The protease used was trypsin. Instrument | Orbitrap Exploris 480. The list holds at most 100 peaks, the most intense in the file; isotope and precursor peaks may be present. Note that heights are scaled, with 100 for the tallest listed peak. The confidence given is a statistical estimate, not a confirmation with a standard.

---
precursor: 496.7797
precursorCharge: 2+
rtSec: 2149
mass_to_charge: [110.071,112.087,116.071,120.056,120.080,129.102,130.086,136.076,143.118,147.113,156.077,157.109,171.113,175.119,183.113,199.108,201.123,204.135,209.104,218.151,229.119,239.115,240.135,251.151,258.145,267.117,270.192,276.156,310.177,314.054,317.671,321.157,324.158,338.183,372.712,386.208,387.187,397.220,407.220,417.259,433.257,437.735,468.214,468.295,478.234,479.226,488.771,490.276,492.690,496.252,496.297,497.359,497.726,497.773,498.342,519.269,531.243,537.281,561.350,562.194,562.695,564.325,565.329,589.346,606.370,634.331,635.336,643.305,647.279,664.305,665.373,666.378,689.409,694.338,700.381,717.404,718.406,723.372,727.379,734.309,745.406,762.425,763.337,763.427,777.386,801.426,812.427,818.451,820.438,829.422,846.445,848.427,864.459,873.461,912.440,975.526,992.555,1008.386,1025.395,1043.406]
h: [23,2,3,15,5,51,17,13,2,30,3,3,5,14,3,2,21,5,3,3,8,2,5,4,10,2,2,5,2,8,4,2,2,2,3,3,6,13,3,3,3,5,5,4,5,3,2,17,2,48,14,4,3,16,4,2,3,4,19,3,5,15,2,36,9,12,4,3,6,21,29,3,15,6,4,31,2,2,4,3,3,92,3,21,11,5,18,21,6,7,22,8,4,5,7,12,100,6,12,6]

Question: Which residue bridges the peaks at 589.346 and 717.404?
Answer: The two peaks differ by 128.058; this matches glutamine (Q), residue mass 128.059.

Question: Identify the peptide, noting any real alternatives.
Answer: RIYGVQEK
P(correct): 99%

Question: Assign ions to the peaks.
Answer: 112.087 [immonium R-NH3]; 129.102 [y1-H2O+]; 130.086 [y1-NH3+]; 136.076 [immonium Y]; 147.113 [y1+]; 258.145 [y2-H2O+]; 270.192 [b2+]; 276.156 [y2+]; 386.208 [y3-H2O+]; 387.187 [y3-NH3+]; 433.257 [b3+]; 490.276 [b4+]; 561.350 [a5+]; 589.346 [b5+]; 689.409 [a6+]; 700.381 [b6-NH3+]; 717.404 [b6+]; 718.406 [b6+ isotope]; 723.372 [y6+]; 818.451 [a7+]; 829.422 [b7-NH3+]; 846.445 [b7+]; 992.555 [parent+]